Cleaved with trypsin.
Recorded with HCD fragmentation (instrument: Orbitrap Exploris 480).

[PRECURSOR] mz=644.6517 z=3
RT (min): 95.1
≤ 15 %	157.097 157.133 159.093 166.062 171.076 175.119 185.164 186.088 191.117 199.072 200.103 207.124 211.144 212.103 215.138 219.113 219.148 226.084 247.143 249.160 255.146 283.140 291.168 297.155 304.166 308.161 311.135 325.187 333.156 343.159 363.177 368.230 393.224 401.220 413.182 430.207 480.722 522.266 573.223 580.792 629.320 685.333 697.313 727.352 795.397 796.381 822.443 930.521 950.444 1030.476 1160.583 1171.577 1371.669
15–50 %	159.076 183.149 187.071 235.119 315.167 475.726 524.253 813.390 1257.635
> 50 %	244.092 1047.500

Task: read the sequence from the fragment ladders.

With a charge of 3+, the precursor at m/z 644.6517 amounts to 1930.933 Da as a neutral molecule.

y series, read from the C-terminus, starting from water plus a proton (19.018):
y1 175.119: +156.101 = R
y3 393.224: +218.105 = a gap that could be A + F
y4 522.266: +129.042 = E
y5 685.333: +163.067 = Y
y6 813.390: +128.057 = Q
y7 950.444: +137.054 = H
y8 1047.500: +97.056 = P
y9 1160.583: +113.083 = L/I
y10 1257.635: +97.052 = P
y11 1371.669: +114.034 = N
Taking the last y ion from MH+ leaves 560.27 = residues left unassigned

b series read N-terminus first; origin at a proton (1.007):
b ion 187.071: +186.064 = a gap that could be W, or A + D, or E + G
b ion 244.092: +57.021 = G
b ion 343.159: +99.067 = V

From b 343.159, y 1371.669 and the neutral mass: 218.12 = a gap that could be A + F

Together the steps give [186.064]GV[218.12]NPLPHQYE[218.105]R, with each open stretch written as its mass. I and L are not distinguished.

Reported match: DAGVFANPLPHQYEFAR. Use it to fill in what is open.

Gap 186.064 -> DA (186.064)
Gap 218.12 -> FA (218.106)
Gap 218.105 -> FA (218.106)
Total: 1930.933 Da calculated, 1930.933 Da from the precursor.

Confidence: very high, 99%
Peak labels: 1047.500 [y_8]; 244.092 [b_3]; 187.071 [b_2]; 524.253 [y_8 2+]; 159.076 [a_2]; 1257.635 [y_10]; 183.149 [internal-PL-CO]; 813.390 [y_6]; 235.119 [internal-PH]; 315.167 [a_4]; 475.726 [y_7 2+]; 333.156 [internal-FAN]; 219.113 [internal-FA]; 175.119 [y_1]; 629.320 [y_10 2+]; 343.159 [b_4]; 191.117 [internal-FA-CO]; 950.444 [y_7]; 685.333 [y_5]; 186.088 [internal-AN]; 283.140 [internal-ANP]; 211.144 [internal-PL]; 430.207 [internal-FANP]; 304.166 [internal-GVF]; 795.397 [y_13 2+]; 1160.583 [y_9]; 325.187 [internal-NPL]; 393.224 [y_3]; 212.103 [internal-NP]; 1371.669 [y_11]; 363.177 [internal-PHQ]; 1030.476 [y_8-NH3]; 219.148 [internal-VF-CO]; 207.124 [internal-PH-CO]; 247.143 [internal-VF]; 522.266 [y_4]; 157.097 [internal-GV]; 580.792 [y_9 2+]; 226.084 [b_3-H2O]